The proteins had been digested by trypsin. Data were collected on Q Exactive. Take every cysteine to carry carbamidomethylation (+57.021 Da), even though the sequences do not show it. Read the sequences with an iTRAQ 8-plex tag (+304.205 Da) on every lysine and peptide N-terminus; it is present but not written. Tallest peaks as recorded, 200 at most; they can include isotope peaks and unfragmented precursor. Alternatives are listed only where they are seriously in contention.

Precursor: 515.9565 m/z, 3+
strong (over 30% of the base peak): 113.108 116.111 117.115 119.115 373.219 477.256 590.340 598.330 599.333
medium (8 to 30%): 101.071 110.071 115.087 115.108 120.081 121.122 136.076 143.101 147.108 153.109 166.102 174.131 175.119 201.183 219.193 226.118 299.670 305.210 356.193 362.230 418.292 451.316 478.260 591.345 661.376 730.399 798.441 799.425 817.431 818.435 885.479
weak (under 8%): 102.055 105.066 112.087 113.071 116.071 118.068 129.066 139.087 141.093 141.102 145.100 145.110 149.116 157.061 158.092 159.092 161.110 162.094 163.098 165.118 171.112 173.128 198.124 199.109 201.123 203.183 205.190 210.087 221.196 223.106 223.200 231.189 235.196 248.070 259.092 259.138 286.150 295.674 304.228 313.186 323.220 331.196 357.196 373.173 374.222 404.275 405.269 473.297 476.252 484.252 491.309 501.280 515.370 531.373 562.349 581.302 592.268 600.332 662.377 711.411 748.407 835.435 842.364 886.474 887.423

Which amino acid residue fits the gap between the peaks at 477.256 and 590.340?
Measured gap 113.084 versus residue mass 113.084: a match to leucine or isoleucine (L/I).

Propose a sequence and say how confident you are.
GDIASSLPQPTR (prob. 99%)

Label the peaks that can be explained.
598.330,y(5)
477.256,b(2)
590.340,b(3)
113.108,reporter ion
599.333,y(5) M+1
373.219,y(3)
116.111,reporter ion
119.115,reporter ion
117.115,reporter ion
121.122,reporter ion
115.108,reporter ion
175.119,y(1)
817.431,b(6)-H2O
226.118,internal PQ
356.193,y(3)-NH3
661.376,b(4)
730.399,b(5)-H2O
885.479,y(8)
478.260,b(2) M+1
591.345,b(3) M+1
818.435,b(6)-H2O M+1
101.071,Imm-Q
299.670,y(5)++
798.441,y(7)
362.230,b(1)
305.210,whole tag
835.435,b(6)
158.092,y(1)-NH3
374.222,y(3) M+1
501.280,y(4)
562.349,a(3)
357.196,y(3)-NH3 M+1
198.124,internal PQ-CO
581.302,y(5)-NH3
600.332,y(5) M+2
662.377,b(4) M+1
711.411,y(6)
112.087,Imm-R-NH3
199.109,internal PT
484.252,y(4)-NH3
171.112,internal PT-CO
173.128,internal SL-CO
201.123,internal SL
748.407,b(5)
259.138,y(2)-NH3

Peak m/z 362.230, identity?
The peak at m/z 362.230 belongs to b(1), i.e. the first residue (G), charge 1+.